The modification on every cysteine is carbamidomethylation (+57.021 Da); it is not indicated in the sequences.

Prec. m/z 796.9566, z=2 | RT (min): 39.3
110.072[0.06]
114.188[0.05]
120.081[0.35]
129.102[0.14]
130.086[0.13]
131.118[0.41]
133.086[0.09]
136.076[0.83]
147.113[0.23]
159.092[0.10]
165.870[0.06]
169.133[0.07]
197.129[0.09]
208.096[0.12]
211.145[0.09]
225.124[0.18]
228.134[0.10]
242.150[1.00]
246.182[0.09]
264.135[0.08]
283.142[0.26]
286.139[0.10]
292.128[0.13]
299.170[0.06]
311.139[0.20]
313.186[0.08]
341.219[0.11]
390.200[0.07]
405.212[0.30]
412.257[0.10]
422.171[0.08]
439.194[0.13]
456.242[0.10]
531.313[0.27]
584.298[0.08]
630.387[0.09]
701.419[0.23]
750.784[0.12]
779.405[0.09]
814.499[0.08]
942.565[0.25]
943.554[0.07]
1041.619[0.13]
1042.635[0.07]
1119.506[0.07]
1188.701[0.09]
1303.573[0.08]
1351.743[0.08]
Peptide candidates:
- LQYFVGAIAVGDLVK - 99%
PTMs: none | Formula: C76H121N17O20 | Calculated mass: 1591.8974 Da | Error: +0.8 ppm | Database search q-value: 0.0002 | Protein match: CCT-beta (PF3D7_0306800, O97247)
Annotation:
110.072[0.06] (?)
114.188[0.05] (?)
120.081[0.35] (Imm-F)
129.102[0.14] (y1-H2O)
130.086[0.13] (y1-NH3)
131.118[0.41] (?)
133.086[0.09] (?)
136.076[0.83] (Imm-Y)
147.113[0.23] (y1)
159.092[0.10] (?)
165.870[0.06] (?)
169.133[0.07] (?)
197.129[0.09] (?)
208.096[0.12] (?)
211.145[0.09] (?)
225.124[0.18] (b2-NH3)
228.134[0.10] (int(VGA))
242.150[1.00] (b2)
246.182[0.09] (y2)
264.135[0.08] (int(QY-CO))
283.142[0.26] (int(YF-CO))
286.139[0.10] (int(GDL))
292.128[0.13] (int(QY))
299.170[0.06] (?)
311.139[0.20] (int(YF))
313.186[0.08] (int(GAIA))
341.219[0.11] (int(VGAI))
390.200[0.07] (?)
405.212[0.30] (b3)
412.257[0.10] (?)
422.171[0.08] (?)
439.194[0.13] (int(QYF))
456.242[0.10] (?)
531.313[0.27] (y5)
584.298[0.08] (?)
630.387[0.09] (y6)
701.419[0.23] (y7)
750.784[0.12] (?)
779.405[0.09] (b7)
814.499[0.08] (y8)
942.565[0.25] (y10)
943.554[0.07] (?)
1041.619[0.13] (y11)
1042.635[0.07] (?)
1119.506[0.07] (?)
1188.701[0.09] (y12)
1303.573[0.08] (?)
1351.743[0.08] (y13)

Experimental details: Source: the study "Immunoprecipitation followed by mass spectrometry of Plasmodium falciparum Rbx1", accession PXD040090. Derived from Plasmodium falciparum 3D7. Interaction partners of the Plasmodium falciparum RING-box protein Rbx1 were identified by Myc-Trap immunoprecipitation from parasites episomally expressing myc-tagged PfRbx1. Wild type D10 parasites processed the same way served as the control, with three experiments each. Proteolysis was carried out with trypsin. The fragmentation method was HCD, and the measurements were made on Q Exactive HF.